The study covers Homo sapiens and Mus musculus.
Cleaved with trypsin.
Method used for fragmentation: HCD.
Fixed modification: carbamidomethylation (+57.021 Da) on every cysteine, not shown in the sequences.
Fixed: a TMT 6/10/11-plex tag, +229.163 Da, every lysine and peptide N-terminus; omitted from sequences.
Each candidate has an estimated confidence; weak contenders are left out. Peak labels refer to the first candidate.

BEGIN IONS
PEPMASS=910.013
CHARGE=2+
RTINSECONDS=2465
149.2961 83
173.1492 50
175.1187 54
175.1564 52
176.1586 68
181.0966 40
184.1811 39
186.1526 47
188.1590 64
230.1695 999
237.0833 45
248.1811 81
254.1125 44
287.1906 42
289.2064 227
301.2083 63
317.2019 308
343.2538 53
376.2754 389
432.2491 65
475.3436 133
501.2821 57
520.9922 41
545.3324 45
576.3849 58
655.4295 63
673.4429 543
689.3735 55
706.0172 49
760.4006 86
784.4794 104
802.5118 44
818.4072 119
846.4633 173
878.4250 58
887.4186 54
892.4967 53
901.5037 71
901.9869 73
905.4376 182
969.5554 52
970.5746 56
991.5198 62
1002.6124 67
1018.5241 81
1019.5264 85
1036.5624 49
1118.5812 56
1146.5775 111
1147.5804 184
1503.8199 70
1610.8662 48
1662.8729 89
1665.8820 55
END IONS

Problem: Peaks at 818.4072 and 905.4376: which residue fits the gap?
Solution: Gap: 87.0304 | Match: serine (S) | Residue mass: 87.0320

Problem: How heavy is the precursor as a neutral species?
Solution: Multiplying (m/z − 1.00728) by 2 gives a neutral mass of 1818.011 Da.

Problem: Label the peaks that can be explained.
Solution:
230.1695 whole tag
289.2064 a1
317.2019 b1
376.2754 y1
475.3436 y2
501.2821 b3
576.3849 y3
655.4295 y4-H2O
673.4429 y4
784.4794 y5-NH3
818.4072 b6
901.5037 parent-NH3^2+
905.4376 b7
1018.5241 b8
1019.5264 b8 isotope
1118.5812 a9
1146.5775 b9

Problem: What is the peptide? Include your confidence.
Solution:
- SPSSTESLQPTVK (99%)